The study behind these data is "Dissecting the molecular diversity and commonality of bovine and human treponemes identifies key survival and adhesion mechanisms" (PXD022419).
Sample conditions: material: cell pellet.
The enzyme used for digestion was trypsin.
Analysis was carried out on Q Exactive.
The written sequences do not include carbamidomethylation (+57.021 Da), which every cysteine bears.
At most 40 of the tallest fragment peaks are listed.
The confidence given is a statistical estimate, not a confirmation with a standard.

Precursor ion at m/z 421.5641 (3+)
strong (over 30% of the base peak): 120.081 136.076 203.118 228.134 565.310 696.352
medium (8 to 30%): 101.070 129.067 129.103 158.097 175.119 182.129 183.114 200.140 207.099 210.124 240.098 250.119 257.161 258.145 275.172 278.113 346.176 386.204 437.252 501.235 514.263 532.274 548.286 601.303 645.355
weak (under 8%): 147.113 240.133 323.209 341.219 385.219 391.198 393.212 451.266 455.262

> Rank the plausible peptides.
QVLNYLEQQK
P(correct): 0.99
Could also be: -

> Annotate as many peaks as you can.
101.070 (a1); 129.103 (y1-H2O); 136.076 (imm(Y)); 147.113 (y1); 200.140 (a2); 210.124 (b2-H2O); 228.134 (b2); 257.161 (y2-H2O); 258.145 (y2-NH3); 275.172 (y2); 323.209 (b3-H2O); 341.219 (b3); 385.219 (y3-H2O); 386.204 (y3-NH3); 391.198 (int. LNY); 437.252 (b4-H2O); 455.262 (b4); 514.263 (y4-H2O); 532.274 (y4); 601.303 (b5-NH3); 645.355 (y5)

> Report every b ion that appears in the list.
b2, b3 and b4.

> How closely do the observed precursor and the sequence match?
The expected m/z is 421.5628, making the error +3.0 ppm.

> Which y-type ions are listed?
y1, y2, y4 and y5.